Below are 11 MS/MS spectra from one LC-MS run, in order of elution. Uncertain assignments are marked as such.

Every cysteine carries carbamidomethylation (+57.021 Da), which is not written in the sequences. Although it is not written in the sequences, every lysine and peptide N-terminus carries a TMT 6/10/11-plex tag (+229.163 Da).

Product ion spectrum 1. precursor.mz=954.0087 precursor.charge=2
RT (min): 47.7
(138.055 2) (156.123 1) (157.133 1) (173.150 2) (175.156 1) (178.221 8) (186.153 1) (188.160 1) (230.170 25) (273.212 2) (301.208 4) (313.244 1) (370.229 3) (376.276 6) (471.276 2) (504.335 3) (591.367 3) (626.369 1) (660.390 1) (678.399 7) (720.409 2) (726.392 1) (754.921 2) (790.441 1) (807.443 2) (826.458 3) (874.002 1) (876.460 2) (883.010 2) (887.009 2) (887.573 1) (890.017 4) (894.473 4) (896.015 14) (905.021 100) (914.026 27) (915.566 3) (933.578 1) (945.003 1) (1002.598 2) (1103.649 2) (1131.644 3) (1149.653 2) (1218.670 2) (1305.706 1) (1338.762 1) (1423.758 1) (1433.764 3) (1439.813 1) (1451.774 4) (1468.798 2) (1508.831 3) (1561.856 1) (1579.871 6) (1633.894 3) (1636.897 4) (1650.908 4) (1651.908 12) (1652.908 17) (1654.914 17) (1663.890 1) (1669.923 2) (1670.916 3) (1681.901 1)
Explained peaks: 230.170 is whole tag | 273.212 is a1+ | 301.208 is b1+ | 370.229 is b2-H3PO4+ | 376.276 is y1+ | 471.276 is b3-H3PO4+ | 504.335 is y2+ | 591.367 is y3+ | 626.369 is y7++ | 660.390 is y4-H2O+ | 678.399 is y4+ | 720.409 is y9++ | 754.921 is y10-H3PO4++ | 807.443 is y5+ | 876.460 is y6-H2O+ | 894.473 is y6+ | 905.021 is p-H3PO4++ | 915.566 is b5-H3PO4+ | 945.003 is p-H2O++ | 1002.598 is b6-H3PO4+ | 1131.644 is b7-H3PO4+ | 1218.670 is b8-H3PO4+ | 1305.706 is b9-H3PO4+ | 1338.762 is y8+ | 1433.764 is b10-H3PO4+ | 1439.813 is y9+ | 1508.831 is y10-H3PO4+
Peptide candidates:
  AS(ph)TSKSESSQK (99%)
Error: +0.6 ppm | Share of listed intensity explained: 54% | From protein: Small ribosomal subunit protein eS6 (Rps6, P62754) | Position in protein: 239-249 | Stretches of unproven order: none

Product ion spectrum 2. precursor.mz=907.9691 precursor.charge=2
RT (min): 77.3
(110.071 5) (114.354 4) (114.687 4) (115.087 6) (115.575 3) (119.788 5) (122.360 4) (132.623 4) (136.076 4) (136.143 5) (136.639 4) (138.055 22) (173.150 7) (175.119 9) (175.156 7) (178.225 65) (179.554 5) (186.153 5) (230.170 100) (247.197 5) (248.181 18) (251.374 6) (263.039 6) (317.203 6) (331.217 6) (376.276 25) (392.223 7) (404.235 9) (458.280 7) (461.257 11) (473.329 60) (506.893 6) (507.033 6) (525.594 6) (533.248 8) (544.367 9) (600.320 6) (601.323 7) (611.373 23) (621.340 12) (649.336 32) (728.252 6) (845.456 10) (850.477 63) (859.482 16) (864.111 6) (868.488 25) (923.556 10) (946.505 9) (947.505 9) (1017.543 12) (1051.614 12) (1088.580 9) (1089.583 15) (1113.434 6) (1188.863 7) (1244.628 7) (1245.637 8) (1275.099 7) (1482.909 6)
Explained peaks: 230.170 is whole tag | 317.203 is b1+ | 376.276 is y1+ | 404.235 is b2+ | 461.257 is b3+ | 473.329 is y2+ | 621.340 is a5+ | 649.336 is b5+ | 845.456 is b7+ | 946.505 is b8+ | 947.505 is b8+ M+1 | 1017.543 is b9+ | 1088.580 is b10+ | 1244.628 is b12-H3PO4+ | 1245.637 is b12-H3PO4+ M+1
Peptide candidates:
  SSGSTPVTAASS(ph)PK (90%)
  SSGSTPVTAAS(ph)SPK (10%)
Too few site-determining ions to place the modification firmly.
Error: +0.4 ppm | Share of listed intensity explained: 40% | From protein: Proliferation marker protein Ki-67 (Mki67, E9PVX6) | Position in protein: 276-289 | Stretches of unproven order: S4-T5, P6-V7, S11-S12

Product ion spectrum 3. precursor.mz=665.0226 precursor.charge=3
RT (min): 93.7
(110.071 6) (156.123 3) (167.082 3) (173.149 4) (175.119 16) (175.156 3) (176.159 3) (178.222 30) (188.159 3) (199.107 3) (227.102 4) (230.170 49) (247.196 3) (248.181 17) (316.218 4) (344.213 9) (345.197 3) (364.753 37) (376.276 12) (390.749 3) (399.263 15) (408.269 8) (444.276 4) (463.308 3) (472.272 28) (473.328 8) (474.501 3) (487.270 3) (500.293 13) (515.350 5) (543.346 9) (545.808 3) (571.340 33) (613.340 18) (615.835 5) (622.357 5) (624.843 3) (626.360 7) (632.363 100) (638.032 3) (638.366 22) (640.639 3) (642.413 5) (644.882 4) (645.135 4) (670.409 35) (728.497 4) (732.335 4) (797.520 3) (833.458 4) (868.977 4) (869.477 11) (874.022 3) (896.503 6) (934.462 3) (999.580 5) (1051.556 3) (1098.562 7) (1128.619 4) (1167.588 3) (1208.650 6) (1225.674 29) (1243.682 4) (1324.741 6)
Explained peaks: 175.119 is y1+ | 199.107 is PE-CO internal | 227.102 is PE internal | 230.170 is whole tag | 316.218 is a1+ | 344.213 is b1+ | 364.753 is y4++ | 399.263 is y5-H3PO4++ | 444.276 is a2+ | 472.272 is b2+ | 500.293 is y7-H3PO4++ | 515.350 is y2-NH3+ | 543.346 is a3+ | 571.340 is b3+ | 613.340 is y9-H3PO4++ | 632.363 is p-H3PO4+++ | 642.413 is a4+ | 670.409 is b4+ | 728.497 is y4+ | 797.520 is y5-H3PO4+ | 896.503 is b6+ | 999.580 is y7-H3PO4+ | 1098.562 is b8+ | 1128.619 is y8-H3PO4+ | 1167.588 is b9-H3PO4+ | 1225.674 is y9-H3PO4+ | 1324.741 is y10-H3PO4+
Peptide candidates:
  NQVVPESDS(ph)PVKR (98%)
Error: +0.6 ppm | Share of listed intensity explained: 68% | From protein: DNA ligase 1 (Lig1, P37913) | Position in protein: 43-55 | Stretches of unproven order: P5-E6, S7-D8, P10-K12

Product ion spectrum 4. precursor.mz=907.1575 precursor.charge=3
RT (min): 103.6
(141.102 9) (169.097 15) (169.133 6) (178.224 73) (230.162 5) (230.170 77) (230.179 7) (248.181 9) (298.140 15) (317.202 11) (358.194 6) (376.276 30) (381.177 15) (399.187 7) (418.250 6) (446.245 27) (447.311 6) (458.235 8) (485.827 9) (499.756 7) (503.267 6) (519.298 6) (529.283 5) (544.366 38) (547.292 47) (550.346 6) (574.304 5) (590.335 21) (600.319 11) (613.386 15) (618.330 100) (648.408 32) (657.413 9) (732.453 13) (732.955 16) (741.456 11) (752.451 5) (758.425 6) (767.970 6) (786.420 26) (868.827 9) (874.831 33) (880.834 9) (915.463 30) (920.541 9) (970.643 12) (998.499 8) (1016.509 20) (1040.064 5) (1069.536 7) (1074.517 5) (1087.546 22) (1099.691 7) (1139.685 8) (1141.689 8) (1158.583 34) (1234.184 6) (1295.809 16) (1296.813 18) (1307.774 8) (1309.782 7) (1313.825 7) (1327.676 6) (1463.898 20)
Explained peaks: 141.102 is AP-CO internal | 169.097 is AP internal | 230.170 is whole tag | 298.140 is PAE internal | 317.202 is b1+ | 376.276 is y1+ | 399.187 is ETAP internal | 418.250 is a2+ | 446.245 is b2+ | 447.311 is y2+ | 485.827 is y5-H3PO4++ | 519.298 is a3+ | 529.283 is b3-H2O+ | 544.366 is y3+ | 547.292 is b3+ | 550.346 is y6-H3PO4++ | 590.335 is y6-H2O++ | 600.319 is b4-H2O+ | 613.386 is y4-H3PO4+ | 618.330 is b4+ | 648.408 is y8-H3PO4++ | 732.453 is y10-H3PO4++ | 732.955 is y10-H3PO4++ M+1 | 758.425 is a6+ | 767.970 is y11-H3PO4++ | 786.420 is b6+ | 915.463 is b7+ | 970.643 is y5-H3PO4+ | 998.499 is b8-H2O+ | 1016.509 is b8+ | 1069.536 is b9-H2O+ | 1087.546 is b9+ | 1099.691 is y6-H3PO4+ | 1158.583 is b10+ | 1295.809 is y8-H3PO4+ | 1296.813 is y8-H3PO4+ M+1 | 1463.898 is y10-H3PO4+
Peptide candidates:
  SETAPAETAAPAPVEKS(ph)PAK (99%)
Error: +2.1 ppm | Share of listed intensity explained: 72% | Stretches of unproven order: P5-A6, P11-S17

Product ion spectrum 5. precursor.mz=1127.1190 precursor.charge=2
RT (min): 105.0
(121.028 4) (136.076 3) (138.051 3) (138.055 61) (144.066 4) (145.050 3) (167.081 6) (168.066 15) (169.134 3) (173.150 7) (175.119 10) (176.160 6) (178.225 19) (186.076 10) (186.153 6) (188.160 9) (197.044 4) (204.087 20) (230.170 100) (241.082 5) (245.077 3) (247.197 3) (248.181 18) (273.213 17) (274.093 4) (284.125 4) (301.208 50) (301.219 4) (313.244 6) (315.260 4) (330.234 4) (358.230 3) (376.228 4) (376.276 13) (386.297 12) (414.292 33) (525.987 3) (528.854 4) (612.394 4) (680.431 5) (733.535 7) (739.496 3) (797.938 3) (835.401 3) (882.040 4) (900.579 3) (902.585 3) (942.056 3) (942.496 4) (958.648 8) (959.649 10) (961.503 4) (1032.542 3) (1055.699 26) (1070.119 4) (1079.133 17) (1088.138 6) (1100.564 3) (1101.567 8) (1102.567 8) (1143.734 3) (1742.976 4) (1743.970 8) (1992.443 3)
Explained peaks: 230.170 is whole tag | 273.213 is a1+ | 301.208 is b1+ | 376.276 is y1+ | 386.297 is a2+ | 414.292 is b2+ | 612.394 is b4+ | 680.431 is PPQK internal | 733.535 is y2+ | 942.496 is b7-H2O+ | 958.648 is y4+ | 1055.699 is y5+ | 1100.564 is b9-H3PO4+
Peptide candidates:
  ALPTCTSAS(ph)PPQKK (65%)
  ALPTCTS(ph)ASPPQKK (20%)
  ALPTCT(ph)SASPPQKK (15%)
Too few site-determining ions to place the modification firmly.

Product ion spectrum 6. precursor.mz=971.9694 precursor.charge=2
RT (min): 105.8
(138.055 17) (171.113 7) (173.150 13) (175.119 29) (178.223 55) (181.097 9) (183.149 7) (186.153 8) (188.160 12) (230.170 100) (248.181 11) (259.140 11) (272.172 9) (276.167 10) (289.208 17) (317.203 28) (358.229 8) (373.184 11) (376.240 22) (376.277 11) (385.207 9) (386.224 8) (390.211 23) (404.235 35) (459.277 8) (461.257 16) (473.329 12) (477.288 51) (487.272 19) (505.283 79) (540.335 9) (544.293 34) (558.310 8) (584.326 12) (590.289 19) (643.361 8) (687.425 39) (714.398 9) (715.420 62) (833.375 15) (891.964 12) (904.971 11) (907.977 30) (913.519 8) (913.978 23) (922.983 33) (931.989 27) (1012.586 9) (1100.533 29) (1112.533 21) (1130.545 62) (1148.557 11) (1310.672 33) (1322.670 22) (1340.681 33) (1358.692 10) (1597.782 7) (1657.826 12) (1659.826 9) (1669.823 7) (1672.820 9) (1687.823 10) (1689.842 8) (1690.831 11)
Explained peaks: 175.119 is y1+ | 230.170 is whole tag | 259.140 is y2-NH3+ | 276.167 is y2+ | 289.208 is a1+ | 317.203 is b1+ | 373.184 is y3-NH3+ | 376.240 is a2+ | 385.207 is PTVS internal | 386.224 is b2-H2O+ | 390.211 is y3+ | 404.235 is b2+ | 477.288 is a3+ | 487.272 is b3-H2O+ | 505.283 is b3+ | 584.326 is b4-H2O+ | 590.289 is y5+ | 687.425 is a5+ | 715.420 is b5+ | 833.375 is y8-H3PO4+ | 913.519 is b7+ | 922.983 is p-H3PO4++ | 1012.586 is b8+ | 1130.545 is y11-H3PO4+ | 1340.681 is y13-H3PO4+
Peptide candidates:
  SSTPLPTVSSS(ph)AENTR (45%)
  SSTPLPTVS(ph)SSAENTR (30%)
  SSTPLPTVSS(ph)SAENTR (20%)
Too few site-determining ions to place the modification firmly.
From protein: Lamina-associated polypeptide 2, isoforms alpha/zeta (Tmpo, Q61033) | Position in protein: 157-172

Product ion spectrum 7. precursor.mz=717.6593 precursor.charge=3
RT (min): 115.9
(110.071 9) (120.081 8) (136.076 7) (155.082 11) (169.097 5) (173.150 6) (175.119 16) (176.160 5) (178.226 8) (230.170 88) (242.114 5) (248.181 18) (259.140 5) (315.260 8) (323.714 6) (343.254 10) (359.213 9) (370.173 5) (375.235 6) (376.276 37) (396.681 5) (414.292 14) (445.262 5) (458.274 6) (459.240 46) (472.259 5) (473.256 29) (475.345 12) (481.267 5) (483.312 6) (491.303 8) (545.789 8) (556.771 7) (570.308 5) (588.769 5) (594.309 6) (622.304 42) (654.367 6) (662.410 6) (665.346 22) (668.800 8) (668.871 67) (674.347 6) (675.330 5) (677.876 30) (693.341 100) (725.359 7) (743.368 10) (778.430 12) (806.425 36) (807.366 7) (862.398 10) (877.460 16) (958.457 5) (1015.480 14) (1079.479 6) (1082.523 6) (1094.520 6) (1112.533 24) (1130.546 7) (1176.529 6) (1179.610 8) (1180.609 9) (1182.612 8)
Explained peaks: 136.076 is Imm-Y | 175.119 is y1+ | 230.170 is whole tag | 242.114 is PGS internal | 370.173 is PGSQ internal | 375.235 is y3+ | 458.274 is y4-CH4SO+ | 459.240 is b3+ | 588.769 is y11-H3PO4++ | 594.309 is a4+ | 622.304 is b4+ | 665.346 is a5+ | 675.330 is b5-H2O+ | 693.341 is b5+ | 778.430 is a6+ | 806.425 is b6+ | 807.366 is y7-H3PO4+ | 877.460 is b7+ | 1079.479 is y10-H3PO4+ | 1176.529 is y11-H3PO4+
Peptide candidates:
  GGDYALAPGSQSS(ph)EM(ox)SLR (45%)
  GGDYALAPGSQS(ph)SEM(ox)SLR (40%)
Too few site-determining ions to place the modification firmly.

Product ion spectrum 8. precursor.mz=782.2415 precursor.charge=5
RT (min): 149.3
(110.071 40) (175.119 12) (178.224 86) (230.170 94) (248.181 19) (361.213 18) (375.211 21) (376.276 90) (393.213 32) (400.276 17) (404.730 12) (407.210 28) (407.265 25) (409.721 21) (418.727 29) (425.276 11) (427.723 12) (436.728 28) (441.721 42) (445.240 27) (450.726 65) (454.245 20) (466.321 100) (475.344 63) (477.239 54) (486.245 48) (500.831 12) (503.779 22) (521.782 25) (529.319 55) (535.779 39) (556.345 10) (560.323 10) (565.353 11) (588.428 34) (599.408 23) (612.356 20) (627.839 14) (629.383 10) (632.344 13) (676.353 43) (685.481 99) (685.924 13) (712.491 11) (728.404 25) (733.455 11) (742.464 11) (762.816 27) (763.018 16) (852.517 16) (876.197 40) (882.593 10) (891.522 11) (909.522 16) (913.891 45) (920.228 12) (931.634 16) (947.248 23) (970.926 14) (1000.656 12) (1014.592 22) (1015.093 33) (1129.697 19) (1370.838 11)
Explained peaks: 110.071 is Imm-H | 230.170 is whole tag | 376.276 is y1+ | 400.276 is b2+ | 407.210 is b5++ | 441.721 is b6-H2O++ | 450.726 is b6++ | 466.321 is y4++ | 477.239 is b7-H2O++ | 486.245 is b7++ | 500.831 is y5-H3PO4++ | 529.319 is b3+ | 535.779 is b8++ | 565.353 is y6-H3PO4++ | 599.408 is AAVK internal | 612.356 is b4-CH4SO+ | 627.839 is b10++ | 629.383 is y7-H3PO4++ | 676.353 is b4+ | 685.924 is y8-H3PO4++ | 891.522 is b13++ | 909.522 is y13-H3PO4++ | 931.634 is y4+ | 1000.656 is y5-H3PO4+ | 1014.592 is y15-H3PO4++ | 1015.093 is y15-H3PO4++ M+1 | 1129.697 is y6-H3PO4+ | 1370.838 is y8-H3PO4+
Peptide candidates:
  AVEM(ox)HSAVIAAVKPLSSSSVLQES(ph)PTKK (99%)
Error: -0.0 ppm | Share of listed intensity explained: 51% | From protein: Zinc finger CCCH domain-containing protein 11A (Zc3h11a, Q6NZF1) | Position in protein: 654-681 | Stretches of unproven order: A1-V2, I9-A10, A11-K13, P14-S24, P25-K27

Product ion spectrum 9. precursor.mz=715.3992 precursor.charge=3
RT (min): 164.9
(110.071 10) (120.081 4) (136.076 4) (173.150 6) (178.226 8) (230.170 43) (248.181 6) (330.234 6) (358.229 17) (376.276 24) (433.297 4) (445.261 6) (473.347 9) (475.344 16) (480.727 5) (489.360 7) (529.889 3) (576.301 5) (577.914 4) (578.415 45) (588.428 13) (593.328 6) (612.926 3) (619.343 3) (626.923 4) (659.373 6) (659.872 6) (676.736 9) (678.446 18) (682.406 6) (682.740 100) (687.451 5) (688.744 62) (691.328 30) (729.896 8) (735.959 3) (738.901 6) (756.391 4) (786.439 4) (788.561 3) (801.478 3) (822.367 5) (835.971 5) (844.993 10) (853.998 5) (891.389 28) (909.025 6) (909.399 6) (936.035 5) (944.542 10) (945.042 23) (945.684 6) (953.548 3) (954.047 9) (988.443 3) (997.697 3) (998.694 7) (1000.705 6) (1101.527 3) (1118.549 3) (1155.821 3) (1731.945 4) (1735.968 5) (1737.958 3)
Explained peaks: 230.170 is whole tag | 330.234 is a1+ | 358.229 is b1+ | 376.276 is y1+ | 445.261 is b2+ | 473.347 is y4++ | 475.344 is y2+ | 529.889 is y5++ | 576.301 is b3+ | 578.415 is y6++ | 588.428 is y3+ | 612.926 is y7-H3PO4++ | 678.446 is y8-H3PO4++ | 682.740 is p-H3PO4+++ | 691.328 is b4+ | 729.896 is b9-H3PO4++ | 735.959 is y9-H3PO4++ | 786.439 is b10-H3PO4++ | 801.478 is y10-H3PO4++ | 822.367 is b5+ | 835.971 is b11-H3PO4++ | 844.993 is y11-H3PO4++ | 891.389 is b6-H3PO4+ | 945.684 is y4+ | 988.443 is b7-H3PO4+ | 1101.527 is b8-H3PO4+ | 1155.821 is y6+
Peptide candidates:
  QSMDMS(ph)PIKIVK (99%)
Error: +0.1 ppm | Share of listed intensity explained: 61% | From protein: ATP-dependent RNA helicase DHX8 (Dhx8, A2A4P0) | Position in protein: 479-490 | Stretches of unproven order: none

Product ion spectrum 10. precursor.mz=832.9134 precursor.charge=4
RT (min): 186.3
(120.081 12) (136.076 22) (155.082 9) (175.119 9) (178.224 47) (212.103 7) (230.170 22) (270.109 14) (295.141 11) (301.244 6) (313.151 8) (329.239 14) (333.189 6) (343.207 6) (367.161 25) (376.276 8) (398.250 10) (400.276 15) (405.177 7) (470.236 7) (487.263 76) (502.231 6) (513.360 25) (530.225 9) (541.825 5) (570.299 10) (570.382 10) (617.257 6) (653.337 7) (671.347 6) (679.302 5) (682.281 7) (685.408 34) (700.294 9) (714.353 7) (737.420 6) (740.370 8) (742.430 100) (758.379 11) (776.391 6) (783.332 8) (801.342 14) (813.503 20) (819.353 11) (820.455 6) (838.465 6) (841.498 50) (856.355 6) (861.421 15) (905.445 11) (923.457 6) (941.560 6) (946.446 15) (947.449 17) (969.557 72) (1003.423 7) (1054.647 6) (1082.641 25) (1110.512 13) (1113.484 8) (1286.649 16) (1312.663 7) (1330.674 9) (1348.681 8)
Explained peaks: 120.081 is Imm-F | 136.076 is Imm-Y | 155.082 is PG internal | 175.119 is y1+ | 212.103 is PGG internal | 230.170 is whole tag | 270.109 is PGD internal | 301.244 is a1+ | 313.151 is TPGG internal | 329.239 is b1+ | 333.189 is y3+ | 367.161 is PPGD internal | 400.276 is b2+ | 470.236 is y5-NH3+ | 487.263 is y5+ | 513.360 is b3+ | 530.225 is PPGDY internal | 570.299 is y6-H3PO4+ | 570.382 is b4+ | 617.257 is PPGDYS internal | 671.347 is y7-H3PO4+ | 685.408 is b5+ | 742.430 is b6+ | 758.379 is y8-H3PO4+ | 813.503 is a7+ | 841.498 is b7+ | 856.355 is y8+ | 905.445 is y9-H3PO4+ | 941.560 is a8+ | 969.557 is b8+ | 1003.423 is y9+ | 1054.647 is a9+ | 1082.641 is b9+ | 1330.674 is y14-H3PO4+
Peptide candidates:
  VALGDGVQLPPGDYSTTPGGTLFSTT(ph)PGGTR (90%)
Error: +0.5 ppm | Share of listed intensity explained: 69% | From protein: Eukaryotic translation initiation factor 4E-binding protein 1 (Eif4ebp1, Q60876) | Position in protein: 20-50 | Stretches of unproven order: P10-L22, S24-T26, P27-G28, G29-T30

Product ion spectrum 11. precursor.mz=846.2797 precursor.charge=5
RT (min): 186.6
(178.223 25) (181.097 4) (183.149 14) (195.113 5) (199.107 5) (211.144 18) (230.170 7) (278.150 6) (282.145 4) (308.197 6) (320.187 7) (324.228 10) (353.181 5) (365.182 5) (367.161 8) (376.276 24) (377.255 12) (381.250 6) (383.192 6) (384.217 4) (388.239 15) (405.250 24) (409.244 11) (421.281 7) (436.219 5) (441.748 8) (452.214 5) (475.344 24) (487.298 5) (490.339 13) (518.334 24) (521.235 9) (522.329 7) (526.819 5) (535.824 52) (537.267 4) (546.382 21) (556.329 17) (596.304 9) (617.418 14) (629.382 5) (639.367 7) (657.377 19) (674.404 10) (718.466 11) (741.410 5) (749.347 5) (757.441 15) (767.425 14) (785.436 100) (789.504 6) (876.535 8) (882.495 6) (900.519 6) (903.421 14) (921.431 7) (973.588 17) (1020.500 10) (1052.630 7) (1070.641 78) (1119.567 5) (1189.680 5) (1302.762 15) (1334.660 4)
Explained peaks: 181.097 is TP-H2O internal | 183.149 is PL-CO internal | 195.113 is PP internal | 199.107 is TP internal | 211.144 is PL internal | 230.170 is whole tag | 282.145 is PPS internal | 308.197 is PPL internal | 324.228 is PLL internal | 353.181 is TPGP internal | 367.161 is PGPD internal | 376.276 is y1+ | 383.192 is PPST internal | 388.239 is b2+ | 405.250 is PPPL internal | 409.244 is PTPL internal | 421.281 is PPLL internal | 475.344 is y2+ | 487.298 is y8++ | 518.334 is PPPLL internal | 522.329 is PTPLL internal | 526.819 is y9-H2O++ | 535.824 is y9++ | 537.267 is PPSTPG internal | 546.382 is y3+ | 556.329 is b4+ | 617.418 is y4+ | 629.382 is a5+ | 639.367 is b5-H2O+ | 657.377 is b5+ | 718.466 is y5+ | 757.441 is a6+ | 767.425 is b6-H2O+ | 785.436 is b6+ | 789.504 is y6+ | 876.535 is y7+ | 882.495 is b7+ | 973.588 is y8+ | 1052.630 is y9-H2O+ | 1070.641 is y9+ | 1189.680 is b10+ | 1302.762 is b11+
Peptide candidates:
  ASPATQPPPLLPPSTPGPDATVVGSAPTPLLPPSATAAVK (90%)
Error: +0.3 ppm | Share of listed intensity explained: 78% | From protein: KH domain-containing, RNA-binding, signal transduction-associated protein 1 (Khdrbs1, Q60749) | Position in protein: 57-96 | Stretches of unproven order: A1-S2, P3-A4, P8-L10, P12-L31

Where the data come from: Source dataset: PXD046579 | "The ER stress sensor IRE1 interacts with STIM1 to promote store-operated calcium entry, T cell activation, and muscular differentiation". Taxonomy: Mus musculus. Sample conditions: strain: mouse embryonic fibroblasts; material: cells; medium: 25 mM glucose medium; extract: Fe-NTA phosphopeptide enrichment; mixed genotypes: IRE1 knockout and IRE1 knockout with IRE1-HA re-expression. Digestion: trypsin. The instrument in this experiment was Orbitrap Fusion Lumos; ions were fragmented by HCD.